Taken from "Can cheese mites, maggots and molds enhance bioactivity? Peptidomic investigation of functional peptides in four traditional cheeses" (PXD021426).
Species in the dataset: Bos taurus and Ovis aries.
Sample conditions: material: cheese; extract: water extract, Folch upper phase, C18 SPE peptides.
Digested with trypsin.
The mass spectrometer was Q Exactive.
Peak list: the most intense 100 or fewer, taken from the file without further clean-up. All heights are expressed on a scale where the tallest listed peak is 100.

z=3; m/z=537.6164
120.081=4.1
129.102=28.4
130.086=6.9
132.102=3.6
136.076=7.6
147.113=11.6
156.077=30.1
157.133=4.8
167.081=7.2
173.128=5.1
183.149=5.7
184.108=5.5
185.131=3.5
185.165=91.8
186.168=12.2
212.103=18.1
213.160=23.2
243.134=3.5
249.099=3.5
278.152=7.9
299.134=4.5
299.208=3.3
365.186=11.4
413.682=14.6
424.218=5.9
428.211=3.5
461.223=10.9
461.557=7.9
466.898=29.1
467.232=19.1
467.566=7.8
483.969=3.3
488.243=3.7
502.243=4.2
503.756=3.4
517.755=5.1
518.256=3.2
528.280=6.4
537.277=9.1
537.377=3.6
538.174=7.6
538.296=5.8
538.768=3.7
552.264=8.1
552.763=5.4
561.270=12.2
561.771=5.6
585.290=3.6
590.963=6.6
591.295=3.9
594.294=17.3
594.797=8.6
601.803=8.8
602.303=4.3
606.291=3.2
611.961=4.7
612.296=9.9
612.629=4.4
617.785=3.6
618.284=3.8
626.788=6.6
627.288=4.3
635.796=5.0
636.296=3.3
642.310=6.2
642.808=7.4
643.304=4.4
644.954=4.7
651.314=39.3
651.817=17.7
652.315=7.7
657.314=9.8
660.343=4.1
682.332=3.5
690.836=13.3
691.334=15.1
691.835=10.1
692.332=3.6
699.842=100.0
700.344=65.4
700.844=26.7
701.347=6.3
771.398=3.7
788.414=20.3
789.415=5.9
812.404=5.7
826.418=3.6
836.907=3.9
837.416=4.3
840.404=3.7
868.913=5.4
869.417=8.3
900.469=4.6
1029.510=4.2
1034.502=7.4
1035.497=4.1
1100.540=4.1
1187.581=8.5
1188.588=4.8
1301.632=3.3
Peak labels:
147.11	y1 +K
278.15	y2 +M
365.19	y3 +S
502.24	y4 +H
900.47	y7 +ERL
1029.51	y8 +E
1100.54	y9 +A
1187.58	y10 +S
594.29	y10²⁺
1301.63	y11 +N
651.31	y11²⁺
699.84	y12²⁺ +P
466.90	y12³⁺
213.16	b2 +IV
840.40	b8
129.10	y1-H2O
130.09	y1-NH3
585.29	y10-H2O²⁺
642.31	y11-H2O²⁺
642.81	y11-NH3²⁺
690.84	y12-H2O²⁺
691.33	y12-NH3²⁺
185.17	a2
184.11	int(PN-CO)
212.10	int(PN)
299.13	int(PNS)
528.28	int(EERL)
186.17	a2+i
467.23	y12³⁺+i
467.57	y12³⁺+2i
594.80	y10²⁺+i
643.30	y11-NH3²⁺+i
651.82	y11²⁺+i
652.32	y11²⁺+2i
691.84	y12-NH3²⁺+i
692.33	y12-NH3²⁺+2i
700.34	y12²⁺+i
700.84	y12²⁺+2i
701.35	y12²⁺+3i
1188.59	y10+i
Possible peptides:
* IVPNSAEERLHSMK, probability 99%
Modified residues: none
Precursor mass error: +1.7 ppm
Measured neutral mass: 1609.827 Da